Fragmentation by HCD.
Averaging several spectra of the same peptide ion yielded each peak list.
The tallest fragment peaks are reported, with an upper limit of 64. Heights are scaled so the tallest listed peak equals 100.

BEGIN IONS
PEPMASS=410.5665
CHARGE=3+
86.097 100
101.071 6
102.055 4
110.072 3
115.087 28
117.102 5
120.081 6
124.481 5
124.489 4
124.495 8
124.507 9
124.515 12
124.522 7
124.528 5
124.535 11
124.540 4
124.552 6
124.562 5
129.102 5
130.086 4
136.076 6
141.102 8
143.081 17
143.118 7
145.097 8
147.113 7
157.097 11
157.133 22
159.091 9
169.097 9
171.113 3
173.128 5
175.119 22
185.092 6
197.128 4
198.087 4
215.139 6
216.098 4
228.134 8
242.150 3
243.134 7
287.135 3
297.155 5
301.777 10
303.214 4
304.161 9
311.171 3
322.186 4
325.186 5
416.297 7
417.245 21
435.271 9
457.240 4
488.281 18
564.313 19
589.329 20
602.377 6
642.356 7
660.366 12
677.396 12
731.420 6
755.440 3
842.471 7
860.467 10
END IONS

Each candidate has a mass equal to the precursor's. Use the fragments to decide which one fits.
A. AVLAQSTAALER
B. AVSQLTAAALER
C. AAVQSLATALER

Choice C (AAVQSLATALER). Totals of matched b and y ions: 6 for A, 6 for B and 9 for C.

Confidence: 0.99
Fragment assignments:
imm. L/I: 86.097
imm. Q: 101.071
imm. E: 102.055
a2: 115.087
b2: 143.081
int(AV-28): 143.118
int(AV): 171.113
y1: 175.119
int(QS-18): 198.087
int(LE-28): 215.139
int(QS): 216.098
int(VQ): 228.134
b3: 242.150
int(LE): 243.134
y2-17: 287.135
y2: 304.161
y3: 417.245
b5: 457.240
y4: 488.281
y5: 589.329
y6-18: 642.356
y6: 660.366
y7-18: 755.440
y8-18: 842.471